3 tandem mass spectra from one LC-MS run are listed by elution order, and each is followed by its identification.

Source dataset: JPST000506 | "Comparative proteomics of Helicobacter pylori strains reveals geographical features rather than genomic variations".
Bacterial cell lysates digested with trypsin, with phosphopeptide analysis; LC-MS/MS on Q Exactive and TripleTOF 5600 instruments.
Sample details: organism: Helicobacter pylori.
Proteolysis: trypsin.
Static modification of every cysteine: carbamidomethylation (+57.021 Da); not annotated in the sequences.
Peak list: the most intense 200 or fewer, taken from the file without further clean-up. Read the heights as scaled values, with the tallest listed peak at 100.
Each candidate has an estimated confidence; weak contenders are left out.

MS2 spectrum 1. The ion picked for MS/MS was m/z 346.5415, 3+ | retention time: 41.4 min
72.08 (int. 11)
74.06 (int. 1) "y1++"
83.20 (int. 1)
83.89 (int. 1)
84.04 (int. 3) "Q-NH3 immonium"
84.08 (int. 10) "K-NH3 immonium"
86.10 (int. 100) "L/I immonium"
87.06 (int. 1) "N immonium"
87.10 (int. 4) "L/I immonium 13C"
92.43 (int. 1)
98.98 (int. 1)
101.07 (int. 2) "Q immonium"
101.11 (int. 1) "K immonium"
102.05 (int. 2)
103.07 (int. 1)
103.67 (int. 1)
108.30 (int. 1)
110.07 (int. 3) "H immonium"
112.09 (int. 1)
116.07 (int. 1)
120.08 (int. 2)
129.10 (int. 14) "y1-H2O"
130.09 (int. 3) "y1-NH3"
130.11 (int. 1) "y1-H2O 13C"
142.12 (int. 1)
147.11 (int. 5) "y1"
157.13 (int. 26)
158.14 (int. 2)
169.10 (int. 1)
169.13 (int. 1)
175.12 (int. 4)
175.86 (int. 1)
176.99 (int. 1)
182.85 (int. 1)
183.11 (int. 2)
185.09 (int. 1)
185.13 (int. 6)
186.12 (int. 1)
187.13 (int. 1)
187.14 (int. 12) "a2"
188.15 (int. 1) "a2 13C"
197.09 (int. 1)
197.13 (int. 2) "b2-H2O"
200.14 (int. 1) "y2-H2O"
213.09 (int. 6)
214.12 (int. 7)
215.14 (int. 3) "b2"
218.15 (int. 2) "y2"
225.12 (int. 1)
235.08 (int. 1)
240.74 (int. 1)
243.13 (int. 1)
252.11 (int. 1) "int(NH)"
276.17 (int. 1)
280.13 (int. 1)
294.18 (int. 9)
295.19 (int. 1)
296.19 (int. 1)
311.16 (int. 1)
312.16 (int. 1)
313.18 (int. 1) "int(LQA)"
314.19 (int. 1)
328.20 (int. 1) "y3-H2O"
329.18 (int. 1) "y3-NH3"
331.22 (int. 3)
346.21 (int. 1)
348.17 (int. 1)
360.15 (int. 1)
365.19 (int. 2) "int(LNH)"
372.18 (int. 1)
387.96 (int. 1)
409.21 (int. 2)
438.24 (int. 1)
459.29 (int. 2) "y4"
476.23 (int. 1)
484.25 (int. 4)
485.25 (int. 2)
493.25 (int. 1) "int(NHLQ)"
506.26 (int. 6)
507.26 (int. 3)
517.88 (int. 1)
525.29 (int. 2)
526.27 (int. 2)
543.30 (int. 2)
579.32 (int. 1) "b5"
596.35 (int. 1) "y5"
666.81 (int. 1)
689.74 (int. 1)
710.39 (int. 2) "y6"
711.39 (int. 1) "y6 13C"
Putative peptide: ITLNHLQAK
Confidence: 99%
Share of listed intensity explained: 58%
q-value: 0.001
Measured neutral mass: 1036.603 Da

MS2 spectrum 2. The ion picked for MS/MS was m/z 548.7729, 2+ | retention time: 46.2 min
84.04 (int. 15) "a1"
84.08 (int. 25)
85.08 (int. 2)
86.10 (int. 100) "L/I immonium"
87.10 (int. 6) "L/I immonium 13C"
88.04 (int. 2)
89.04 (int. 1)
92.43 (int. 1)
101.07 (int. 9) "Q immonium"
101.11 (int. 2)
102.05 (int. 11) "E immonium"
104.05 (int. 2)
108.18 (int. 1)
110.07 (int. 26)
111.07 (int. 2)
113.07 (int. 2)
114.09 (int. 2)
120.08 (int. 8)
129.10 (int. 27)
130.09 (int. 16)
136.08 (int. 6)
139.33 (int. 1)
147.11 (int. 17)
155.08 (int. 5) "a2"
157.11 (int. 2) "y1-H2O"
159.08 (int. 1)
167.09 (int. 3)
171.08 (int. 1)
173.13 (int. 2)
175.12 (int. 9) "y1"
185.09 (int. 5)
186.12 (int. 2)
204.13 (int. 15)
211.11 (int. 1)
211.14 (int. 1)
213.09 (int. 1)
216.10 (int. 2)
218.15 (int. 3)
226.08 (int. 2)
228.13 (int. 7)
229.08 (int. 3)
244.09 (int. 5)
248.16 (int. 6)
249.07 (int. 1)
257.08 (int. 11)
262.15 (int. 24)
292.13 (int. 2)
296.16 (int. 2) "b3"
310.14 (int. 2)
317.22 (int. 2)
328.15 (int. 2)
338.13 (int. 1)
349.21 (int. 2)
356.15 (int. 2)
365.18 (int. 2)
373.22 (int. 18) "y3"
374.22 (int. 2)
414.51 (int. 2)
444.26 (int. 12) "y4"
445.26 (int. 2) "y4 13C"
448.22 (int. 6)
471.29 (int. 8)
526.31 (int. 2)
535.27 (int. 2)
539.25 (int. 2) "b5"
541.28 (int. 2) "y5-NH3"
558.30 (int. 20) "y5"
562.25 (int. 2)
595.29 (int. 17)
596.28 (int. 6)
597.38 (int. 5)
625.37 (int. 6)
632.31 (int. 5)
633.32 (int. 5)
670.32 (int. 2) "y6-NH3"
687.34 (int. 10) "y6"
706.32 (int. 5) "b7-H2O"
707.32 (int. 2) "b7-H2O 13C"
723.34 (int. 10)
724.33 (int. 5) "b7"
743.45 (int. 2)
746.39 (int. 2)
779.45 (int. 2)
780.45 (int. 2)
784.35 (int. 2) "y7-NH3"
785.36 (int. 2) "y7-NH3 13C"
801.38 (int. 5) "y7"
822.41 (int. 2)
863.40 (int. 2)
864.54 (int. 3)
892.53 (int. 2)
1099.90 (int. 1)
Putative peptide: (pyro)-QALNENAPTR
Confidence: 99%
Share of listed intensity explained: 41%
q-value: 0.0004
Measured neutral mass: 1095.531 Da

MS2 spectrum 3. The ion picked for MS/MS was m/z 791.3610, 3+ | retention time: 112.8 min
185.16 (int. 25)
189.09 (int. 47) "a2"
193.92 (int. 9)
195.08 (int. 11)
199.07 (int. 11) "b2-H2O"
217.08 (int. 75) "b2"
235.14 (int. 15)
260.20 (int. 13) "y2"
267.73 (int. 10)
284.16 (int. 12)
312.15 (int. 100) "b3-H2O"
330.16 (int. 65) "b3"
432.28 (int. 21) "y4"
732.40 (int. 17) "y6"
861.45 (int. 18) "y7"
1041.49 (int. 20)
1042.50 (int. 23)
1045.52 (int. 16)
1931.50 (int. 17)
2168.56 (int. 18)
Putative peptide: DTIVYSACEDKNDEHYTALK
Confidence: 90%
Share of listed intensity explained: 68%
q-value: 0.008
Measured neutral mass: 2371.061 Da